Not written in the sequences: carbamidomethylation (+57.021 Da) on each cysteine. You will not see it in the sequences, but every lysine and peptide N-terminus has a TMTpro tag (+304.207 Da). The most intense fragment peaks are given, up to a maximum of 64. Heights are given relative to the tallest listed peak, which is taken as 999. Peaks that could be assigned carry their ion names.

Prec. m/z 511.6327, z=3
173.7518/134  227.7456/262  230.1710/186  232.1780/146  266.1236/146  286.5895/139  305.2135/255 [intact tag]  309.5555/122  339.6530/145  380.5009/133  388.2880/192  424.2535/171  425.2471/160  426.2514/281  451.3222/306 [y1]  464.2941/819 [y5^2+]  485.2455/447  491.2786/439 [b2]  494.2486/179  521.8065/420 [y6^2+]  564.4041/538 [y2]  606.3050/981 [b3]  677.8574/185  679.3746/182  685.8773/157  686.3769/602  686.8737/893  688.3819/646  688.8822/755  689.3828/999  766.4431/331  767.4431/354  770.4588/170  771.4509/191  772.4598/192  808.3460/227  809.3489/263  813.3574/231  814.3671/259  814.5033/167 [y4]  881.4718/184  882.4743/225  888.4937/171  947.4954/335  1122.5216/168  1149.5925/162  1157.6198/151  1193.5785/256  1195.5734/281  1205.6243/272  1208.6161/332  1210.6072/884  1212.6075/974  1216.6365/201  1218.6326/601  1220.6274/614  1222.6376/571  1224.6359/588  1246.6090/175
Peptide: ADDILDLK with a sodium ion in place of a proton (+21.982 Da) (unlocalised)
Probability: 0.90
Protein: Conserved oligomeric Golgi complex subunit 4 (COG4, Q9H9E3)
Neutral mass: 1531.876 Da

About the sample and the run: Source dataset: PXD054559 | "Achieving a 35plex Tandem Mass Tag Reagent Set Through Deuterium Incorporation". The sample derives from Homo sapiens. Digestion was done with trypsin. Fragmentation type: HCD.